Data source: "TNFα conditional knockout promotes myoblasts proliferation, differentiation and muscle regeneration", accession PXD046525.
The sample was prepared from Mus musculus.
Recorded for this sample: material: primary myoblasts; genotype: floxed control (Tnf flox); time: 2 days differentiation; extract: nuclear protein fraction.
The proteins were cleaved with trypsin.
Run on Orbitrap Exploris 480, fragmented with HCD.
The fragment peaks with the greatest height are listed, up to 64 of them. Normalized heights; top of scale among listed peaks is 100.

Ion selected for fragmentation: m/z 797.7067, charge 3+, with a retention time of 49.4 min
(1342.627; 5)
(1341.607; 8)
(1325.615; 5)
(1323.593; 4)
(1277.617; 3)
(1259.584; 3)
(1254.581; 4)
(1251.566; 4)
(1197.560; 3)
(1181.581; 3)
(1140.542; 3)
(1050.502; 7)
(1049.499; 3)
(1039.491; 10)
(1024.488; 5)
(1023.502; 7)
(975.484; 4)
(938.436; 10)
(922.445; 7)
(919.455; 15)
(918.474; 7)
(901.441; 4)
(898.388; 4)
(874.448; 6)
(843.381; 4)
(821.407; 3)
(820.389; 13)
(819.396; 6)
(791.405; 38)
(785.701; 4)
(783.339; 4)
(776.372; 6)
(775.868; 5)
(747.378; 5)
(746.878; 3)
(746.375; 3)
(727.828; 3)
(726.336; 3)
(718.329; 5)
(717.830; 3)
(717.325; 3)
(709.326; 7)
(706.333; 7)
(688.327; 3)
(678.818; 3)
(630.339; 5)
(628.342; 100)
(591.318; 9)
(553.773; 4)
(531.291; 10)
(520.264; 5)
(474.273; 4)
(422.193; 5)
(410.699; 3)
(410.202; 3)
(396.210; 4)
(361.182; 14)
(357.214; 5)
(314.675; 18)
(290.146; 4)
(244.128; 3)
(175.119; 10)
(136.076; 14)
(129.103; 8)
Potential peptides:
  KDLYAN(+0.98)NVMSGGTTM(+15.99)YPGIADR: 60%
  KDLYANN(+0.98)VMSGGTTM(+15.99)YPGIADR: 35%
Too few site-determining ions to place the modification firmly.
Taxon: Mus musculus
Precursor neutral mass: 2390.098 Da
Assigned peaks for the leading candidate:
136.076: imm(Y)
175.119: y1
244.128: b2
290.146: y2
314.675: y6^2+
357.214: b3
361.182: y3
396.210: y7^2+
410.699: b7^2+
474.273: y4
531.291: y5
591.318: b5
628.342: y6
688.327: b6-H2O
706.333: b6
718.329: b14-H2O^2+
727.828: y14-H2O^2+
776.372: precursor-CH4SO^3+
791.405: y7
820.389: b7
843.381: y16^2+
874.448: y8-CH4SO
901.441: b8-H2O
919.455: b8
938.436: y8
1039.491: y9
1050.502: b9
1140.542: y10
1197.560: y11
1251.566: b12
1254.581: y12
1277.617: y13-CH4SO
1323.593: y13-H2O
1341.607: y13